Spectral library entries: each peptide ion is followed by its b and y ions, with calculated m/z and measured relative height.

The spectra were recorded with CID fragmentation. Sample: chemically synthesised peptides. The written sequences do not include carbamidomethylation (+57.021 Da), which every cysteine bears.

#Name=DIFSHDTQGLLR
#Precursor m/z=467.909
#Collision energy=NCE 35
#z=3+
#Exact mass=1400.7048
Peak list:
(175.119, 2) (y1+)
(201.147, 29) (y3++)
(229.118, 16) (b2+)
(288.203, 3) (y2+)
(293.687, 2) (y5++)
(344.211, 1) (y6++)
(358.156, 1) (b6++)
(376.187, 1) (b3+)
(401.287, 1) (y3+)
(401.725, 1) (y7++)
(408.680, 4) (b7++)
(458.309, 23) (y4+)
(463.219, 1) (b4+)
(470.254, 1) (y8++)
(501.220, 3) (b9++)
(513.770, 10) (y9++)
(557.762, 3) (b10++)
(586.367, 3) (y5+)
(587.304, 100) (y10++)
(600.278, 1) (b5+)
(614.304, 1) (b11++)
(687.415, 1) (y6+)
(715.305, 1) (b6+)
(802.442, 1) (y7+)
(816.352, 1) (b7+)
(944.411, 1) (b8+)
(1001.432, 1) (b9+)
(1114.516, 1) (b10+)

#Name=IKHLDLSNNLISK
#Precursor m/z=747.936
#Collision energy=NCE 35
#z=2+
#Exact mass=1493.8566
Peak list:
(234.145, 4) (y2+)
(242.186, 3) (b2+)
(347.229, 4) (y3+)
(379.245, 2) (b3+)
(388.219, 1) (y7++)
(404.240, 1) (b7++)
(460.313, 3) (y4+)
(461.261, 2) (b8++)
(492.329, 9) (b4+)
(502.275, 1) (y9++)
(518.283, 3) (b9++)
(574.356, 7) (y5+)
(574.825, 7) (b10++)
(607.356, 17) (b5+)
(627.346, 100) (y11++)
(631.367, 4) (b11++)
(674.883, 7) (b12++)
(688.399, 9) (y6+)
(691.394, 13) (y12++)
(720.440, 21) (b6+)
(775.431, 13) (y7+)
(807.472, 3) (b7+)
(888.515, 21) (y8+)
(921.515, 3) (b8+)
(1003.542, 32) (y9+)
(1035.558, 2) (b9+)
(1116.626, 22) (y10+)
(1148.642, 5) (b10+)
(1253.685, 17) (y11+)
(1261.726, 12) (b11+)
(1348.758, 2) (b12+)

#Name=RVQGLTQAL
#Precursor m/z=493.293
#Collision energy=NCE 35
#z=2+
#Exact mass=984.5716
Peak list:
(132.102, 1) (y1+)
(203.139, 23) (y2+)
(221.132, 1) (b4++)
(328.198, 5) (b6++)
(331.198, 10) (y3+)
(384.235, 21) (b3+)
(432.245, 68) (y4+)
(441.257, 3) (b4+)
(545.329, 1) (y5+)
(554.341, 100) (b5+)
(602.351, 10) (y6+)
(655.389, 28) (b6+)
(730.409, 5) (y7+)
(783.447, 63) (b7+)
(829.478, 1) (y8+)
(854.484, 28) (b8+)

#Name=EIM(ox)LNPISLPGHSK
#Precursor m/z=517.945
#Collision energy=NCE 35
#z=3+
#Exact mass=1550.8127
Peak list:
(147.113, 1) (y1+)
(186.106, 1) (y3++)
(214.616, 1) (y4++)
(234.145, 1) (y2+)
(243.134, 2) (b2+)
(263.143, 17) (y5++)
(319.685, 3) (y6++)
(363.201, 9) (y7++)
(371.204, 1) (y3+)
(390.169, 1) (b3+)
(428.225, 2) (y4+)
(468.269, 65) (y9++)
(503.253, 4) (b4+)
(525.278, 51) (y5+)
(525.291, 51) (y10++)
(581.833, 100) (y11++)
(617.296, 2) (b5+)
(638.362, 5) (y6+)
(655.350, 38) (y12++)
(659.845, 1) (b12++)
(703.361, 1) (b13++)
(711.892, 1) (y13++)
(714.349, 2) (b6+)
(725.394, 33) (y7+)
(827.433, 1) (b7+)
(838.478, 1) (y8+)
(914.465, 1) (b8+)
(935.531, 1) (y9+)
(1027.549, 1) (b9+)
(1049.574, 1) (y10+)
(1181.623, 1) (b11+)
(1309.693, 1) (y12+)

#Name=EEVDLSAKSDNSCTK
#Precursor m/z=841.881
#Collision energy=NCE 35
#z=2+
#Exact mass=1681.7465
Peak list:
(248.160, 2) (y2+)
(259.092, 5) (b2+)
(358.161, 6) (b3+)
(408.191, 10) (y3+)
(470.214, 3) (y8++)
(473.188, 8) (b4+)
(480.238, 1) (b9++)
(495.223, 10) (y4+)
(505.732, 5) (y9++)
(537.751, 2) (b10++)
(549.248, 7) (y10++)
(586.272, 10) (b5+)
(605.790, 45) (y11++)
(609.266, 43) (y5+)
(638.289, 4) (b12++)
(663.304, 37) (y12++)
(673.304, 7) (b6+)
(712.838, 66) (y13++)
(724.293, 17) (y6+)
(744.341, 10) (b7+)
(777.359, 59) (y14++)
(811.325, 100) (y7+)
(872.436, 3) (b8+)
(939.420, 53) (y8+)
(959.468, 5) (b9+)
(1010.457, 42) (y9+)
(1074.495, 30) (b10+)
(1097.489, 90) (y10+)
(1188.538, 8) (b11+)
(1210.573, 29) (y11+)
(1275.570, 2) (b12+)
(1325.600, 15) (y12+)
(1424.669, 4) (y13+)
(1435.601, 5) (b13+)
(1536.648, 5) (b14+)
(1553.711, 1) (y14+)

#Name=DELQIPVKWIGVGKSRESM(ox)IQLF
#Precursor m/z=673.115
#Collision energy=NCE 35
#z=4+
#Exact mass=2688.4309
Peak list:
(245.077, 13) (b2+)
(279.170, 21) (y2+)
(358.161, 8) (b3+)
(407.229, 3) (y3+)
(462.263, 1) (b8++)
(486.219, 9) (b4+)
(520.266, 3) (y8++)
(520.313, 3) (y4+)
(521.968, 1) (b14+++)
(527.620, 3) (y14+++)
(550.979, 1) (b15+++)
(555.303, 12) (b9++)
(563.782, 4) (y9++)
(589.647, 6) (y15+++)
(599.304, 32) (b5+)
(611.845, 19) (b10++)
(632.345, 22) (y16+++)
(640.356, 12) (b11++)
(646.027, 10) (b17+++)
(656.340, 9) (y11++)
(665.368, 1) (y17+++)
(689.890, 29) (b12++)
(696.356, 2) (b6+)
(697.719, 15) (y18+++)
(705.874, 4) (y12++)
(718.401, 11) (b13++)
(734.385, 100) (y13++)
(735.414, 49) (y19+++)
(761.744, 31) (b20+++)
(782.448, 5) (b14++)
(790.927, 6) (y14++)
(795.425, 14) (b7+)
(825.964, 8) (b15++)
(883.967, 6) (y15++)
(923.520, 3) (b8+)
(968.536, 2) (b17++)
(997.548, 1) (y17++)
(1012.052, 2) (b18++)
(1039.524, 1) (y8+)
(1046.075, 2) (y18++)
(1085.570, 5) (b19++)
(1102.617, 1) (y19++)
(1109.599, 11) (b9+)
(1126.556, 1) (y9+)
(1142.112, 1) (b20++)
(1166.646, 1) (y20++)
(1222.683, 5) (b10+)
(1254.651, 1) (y10+)
(1262.683, 1) (b22++)
(1279.704, 3) (b11+)
(1287.709, 1) (y22++)
(1311.673, 1) (y11+)
(1378.773, 3) (b12+)
(1435.794, 2) (b13+)

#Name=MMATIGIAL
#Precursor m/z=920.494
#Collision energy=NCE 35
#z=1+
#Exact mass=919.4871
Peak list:
(263.088, 1) (b2+)
(334.125, 3) (b3+)
(373.245, 2) (y4+)
(435.173, 2) (b4+)
(486.329, 14) (y5+)
(548.257, 16) (b5+)
(587.376, 53) (y6+)
(605.279, 25) (b6+)
(658.413, 42) (y7+)
(718.363, 76) (b7+)
(789.400, 100) (b8+)
(789.454, 100) (y8+)